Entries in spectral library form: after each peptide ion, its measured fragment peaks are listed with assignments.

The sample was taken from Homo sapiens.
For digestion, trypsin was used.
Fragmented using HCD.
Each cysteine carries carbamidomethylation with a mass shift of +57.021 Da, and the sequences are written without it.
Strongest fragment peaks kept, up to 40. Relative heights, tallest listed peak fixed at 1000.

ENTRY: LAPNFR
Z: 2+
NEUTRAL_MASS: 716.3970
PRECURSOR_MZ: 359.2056
peak         mz           height       Ion
---------------------------------------------------
1            129.05       72
2            129.10       80
3            130.10       12
4            136.08       14
5            144.10       17
6            157.13       313          a2
7            167.08       10
8            175.12       134          y1
9            185.13       128          b2
10           185.17       21
11           187.13       11
12           196.97       18
13           204.59       11
14           212.10       67           internal PN
15           253.14       254
16           256.00       33
17           258.63       56           y4-NH3^2
18           260.09       14
19           266.00       21
20           267.15       560          y4^2
21           272.00       27
22           283.74       15
23           284.01       269
24           288.20       29
25           301.14       17
26           322.19       105          y2
27           323.20       20
28           323.61       24
29           419.21       64           y3-NH3
30           436.23       286          y3
31           516.26       53           y4-NH3
32           533.29       1000         y4
33           551.52       14
34           604.32       118          y5
35           646.21       20
$$$$
Certainty: confident, 99%

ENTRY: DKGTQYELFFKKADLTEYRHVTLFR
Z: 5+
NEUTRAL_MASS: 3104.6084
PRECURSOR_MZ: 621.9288
peak         mz           height       Ion
---------------------------------------------------
1            120.08       817          imm(F)
2            129.10       1000
3            136.08       935          imm(Y)
4            143.12       736
5            171.11       388
6            175.12       308          y1
7            186.12       280          internal KG
8            226.12       327          b2-H2O
9            285.16       494
10           303.21       511
11           313.02       342
12           530.25       382          b5
13           546.31       768          y8^2
14           588.35       271
15           610.83       421          y9^2
16           618.33       305          p-H2O^5
17           618.52       278          p-NH3^5
18           618.72       270          p-NH3^5 isotope
19           626.35       431          y15^3
20           627.38       311
21           661.35       556          y10^2
22           672.86       265
23           673.87       355
24           675.38       593          y16^3
25           700.72       415
26           701.06       659
27           717.90       533          y11^2
28           718.40       574          y11^2 isotope
29           724.40       957          y17^3
30           751.41       478
31           762.09       718          y18^3
32           772.09       350
33           805.11       409          y19^3
34           805.44       670          y19^3 isotope
35           810.93       658          y13^2
36           822.45       451
37           823.47       277
38           859.46       541          y20^3
39           874.98       756          y14^2
40           935.54       347
$$$$
Certainty: confident, 99%